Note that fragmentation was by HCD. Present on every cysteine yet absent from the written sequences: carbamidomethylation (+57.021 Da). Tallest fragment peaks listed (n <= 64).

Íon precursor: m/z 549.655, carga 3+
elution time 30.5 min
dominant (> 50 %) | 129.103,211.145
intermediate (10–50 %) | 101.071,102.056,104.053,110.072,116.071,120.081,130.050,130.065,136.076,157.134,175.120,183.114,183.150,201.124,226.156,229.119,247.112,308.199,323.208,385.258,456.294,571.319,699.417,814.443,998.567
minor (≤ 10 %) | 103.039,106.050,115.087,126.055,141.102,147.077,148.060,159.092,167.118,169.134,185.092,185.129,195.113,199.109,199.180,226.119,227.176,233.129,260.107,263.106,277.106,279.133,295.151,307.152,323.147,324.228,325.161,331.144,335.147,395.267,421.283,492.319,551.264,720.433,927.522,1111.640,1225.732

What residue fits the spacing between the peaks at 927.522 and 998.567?
A gap of 71.045 fits alanine (A), residue mass 71.037.

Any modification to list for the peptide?
No, none.

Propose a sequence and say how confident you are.
LDPPLIALDKDAPLR [99%]

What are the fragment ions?
175.120 = y1, 201.124 = a2, 229.119 = b2, 308.199 = int PPL, 324.228 = int PLI, 385.258 = y3, 395.267 = int PLIA, 421.283 = int PPLI, 456.294 = y4, 492.319 = int PPLIA, 571.319 = y5, 699.417 = y6, 720.433 = b7, 814.443 = y7, 927.522 = y8, 998.567 = y9, 1111.640 = y10

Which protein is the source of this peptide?
Calsyntenin-1 (CLSTN1, O94985), residues 55 to 69.

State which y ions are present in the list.
y1, y3, y4, y5, y6, y7, y8, y9 and y10.